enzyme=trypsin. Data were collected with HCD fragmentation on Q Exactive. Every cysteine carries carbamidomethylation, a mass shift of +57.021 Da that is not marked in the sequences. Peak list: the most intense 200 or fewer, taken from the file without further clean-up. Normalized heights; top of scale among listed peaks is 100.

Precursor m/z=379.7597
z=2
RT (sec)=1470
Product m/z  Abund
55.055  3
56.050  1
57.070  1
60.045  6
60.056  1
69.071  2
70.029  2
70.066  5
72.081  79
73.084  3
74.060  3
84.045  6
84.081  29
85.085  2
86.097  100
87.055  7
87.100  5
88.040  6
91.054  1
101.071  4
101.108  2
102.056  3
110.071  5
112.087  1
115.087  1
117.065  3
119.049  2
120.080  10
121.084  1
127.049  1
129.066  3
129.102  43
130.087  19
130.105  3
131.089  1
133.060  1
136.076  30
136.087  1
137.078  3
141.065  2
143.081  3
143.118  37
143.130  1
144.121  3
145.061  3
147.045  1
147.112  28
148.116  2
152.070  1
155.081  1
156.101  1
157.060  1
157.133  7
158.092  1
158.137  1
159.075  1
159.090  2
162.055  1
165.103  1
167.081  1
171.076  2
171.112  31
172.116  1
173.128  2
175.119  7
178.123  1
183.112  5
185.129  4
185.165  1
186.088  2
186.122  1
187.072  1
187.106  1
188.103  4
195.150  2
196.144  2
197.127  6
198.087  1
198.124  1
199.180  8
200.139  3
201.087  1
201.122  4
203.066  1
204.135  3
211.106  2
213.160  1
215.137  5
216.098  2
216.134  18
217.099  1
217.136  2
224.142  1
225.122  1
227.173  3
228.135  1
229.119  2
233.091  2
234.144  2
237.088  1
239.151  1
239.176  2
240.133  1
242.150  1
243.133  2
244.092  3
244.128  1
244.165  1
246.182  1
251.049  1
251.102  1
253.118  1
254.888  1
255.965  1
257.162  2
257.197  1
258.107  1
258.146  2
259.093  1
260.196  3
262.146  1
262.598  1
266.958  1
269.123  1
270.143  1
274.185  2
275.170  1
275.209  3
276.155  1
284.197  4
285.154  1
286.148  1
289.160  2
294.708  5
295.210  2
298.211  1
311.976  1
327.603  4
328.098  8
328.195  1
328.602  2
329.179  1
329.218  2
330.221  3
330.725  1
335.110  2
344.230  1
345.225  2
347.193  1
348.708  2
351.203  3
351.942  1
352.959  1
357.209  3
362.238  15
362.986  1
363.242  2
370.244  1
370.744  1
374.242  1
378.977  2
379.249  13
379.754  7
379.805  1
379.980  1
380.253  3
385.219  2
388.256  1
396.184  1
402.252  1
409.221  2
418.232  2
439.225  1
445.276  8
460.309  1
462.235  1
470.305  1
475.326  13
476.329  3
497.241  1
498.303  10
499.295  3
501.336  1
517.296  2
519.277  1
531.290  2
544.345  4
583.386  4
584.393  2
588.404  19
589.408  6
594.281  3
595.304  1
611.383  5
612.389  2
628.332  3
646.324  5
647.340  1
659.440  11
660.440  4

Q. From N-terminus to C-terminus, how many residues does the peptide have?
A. Number of residues: 7.

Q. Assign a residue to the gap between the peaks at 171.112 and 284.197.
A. A gap of 113.085 fits leucine or isoleucine (L/I), residue mass 113.084.

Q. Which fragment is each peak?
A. 86.097 (Imm-L/I), 72.081 (Imm-V), 129.102 (y1-H2O+), 143.118 (a2+), 171.112 (b2+), 84.081 (Imm-K-NH3), 147.112 (y1+), 130.087 (y1-NH3+), 588.404 (y5+), 216.134 (int(SK)), 362.238 (y3+), 475.326 (y4+), 659.440 (y6+), 199.180 (int(LI-CO)), 157.133 (int(AL-CO)), 589.408 (y5+ iso1), 60.045 (Imm-S), 87.100 (Imm-L/I iso1), 183.112 (int(IS-H2O)), 294.708 (y5++), 201.122 (int(IS)), 284.197 (b3+), 185.129 (int(AL)), 660.440 (y6+ iso1), 275.209 (y2+), 130.105 (y1-H2O+ iso1), 227.173 (int(LI)), 73.084 (Imm-V iso1), 330.221 (y6++), 144.121 (a2+ iso1), 476.329 (y4+ iso1), 363.242 (y3+ iso1), 295.210 (y5++ iso1), 173.128 (int(IS-CO)), 148.116 (y1+ iso1), 101.108 (Imm-K), 217.136 (int(SK) iso1), 85.085 (Imm-K-NH3 iso1), 329.218 (int(ISK)), 172.116 (b2+ iso1), 158.137 (int(AL-CO) iso1), 198.124 (int(SK-H2O)), 257.197 (y2-H2O+), 131.089 (y1-NH3+ iso1), 298.211 (int(ALI)), 330.725 (y6++ iso1), 344.230 (y3-H2O+)

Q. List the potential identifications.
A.
#1 VALISKK - almost certain, 99%

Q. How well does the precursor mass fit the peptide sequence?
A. We calculate m/z 379.7604, so the error is -1.7 ppm.

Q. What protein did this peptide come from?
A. Small ribosomal subunit protein uS3 (RPS3, P05750), residues 2 to 8.